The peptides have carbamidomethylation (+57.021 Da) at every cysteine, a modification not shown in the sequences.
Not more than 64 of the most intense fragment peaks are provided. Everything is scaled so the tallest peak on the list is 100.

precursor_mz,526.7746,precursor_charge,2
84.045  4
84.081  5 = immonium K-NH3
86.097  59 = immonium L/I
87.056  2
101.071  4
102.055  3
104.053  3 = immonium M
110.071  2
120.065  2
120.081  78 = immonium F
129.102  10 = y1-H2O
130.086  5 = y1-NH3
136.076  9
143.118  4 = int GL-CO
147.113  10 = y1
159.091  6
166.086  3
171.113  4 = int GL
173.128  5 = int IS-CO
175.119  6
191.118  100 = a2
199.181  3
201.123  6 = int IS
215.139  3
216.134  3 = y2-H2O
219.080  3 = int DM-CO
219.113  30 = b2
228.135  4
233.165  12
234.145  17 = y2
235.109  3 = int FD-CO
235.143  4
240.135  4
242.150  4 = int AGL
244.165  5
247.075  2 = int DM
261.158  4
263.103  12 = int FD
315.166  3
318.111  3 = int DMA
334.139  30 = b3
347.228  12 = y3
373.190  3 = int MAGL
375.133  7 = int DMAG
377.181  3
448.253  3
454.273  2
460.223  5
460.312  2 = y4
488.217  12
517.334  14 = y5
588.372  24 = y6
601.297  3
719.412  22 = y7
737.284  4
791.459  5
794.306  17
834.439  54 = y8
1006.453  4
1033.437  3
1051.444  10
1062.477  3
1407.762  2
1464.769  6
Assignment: AFDMAGLISK, probability 99%
Modifications: none
Chemical formula: C47H77N11O14S
Mass error: -2.4 ppm
Share of listed intensity explained: 76%
Bond coverage: 8 of 9
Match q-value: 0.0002
Measured neutral mass: 1051.535 Da
Stretches of unproven order: A1-F2

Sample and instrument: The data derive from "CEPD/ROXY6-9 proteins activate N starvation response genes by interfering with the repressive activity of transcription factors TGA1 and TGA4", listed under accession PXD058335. The sample was taken from Arabidopsis thaliana. Sample conditions: strain: Col-0; material: root; treatment: biotin 150 µM, 1 h; extract: streptavidin pull-down of biotinylated proteins. Digest: trypsin. The data come from Q Exactive HF. The software merged each recognised isotope cluster into one peak at charge 1.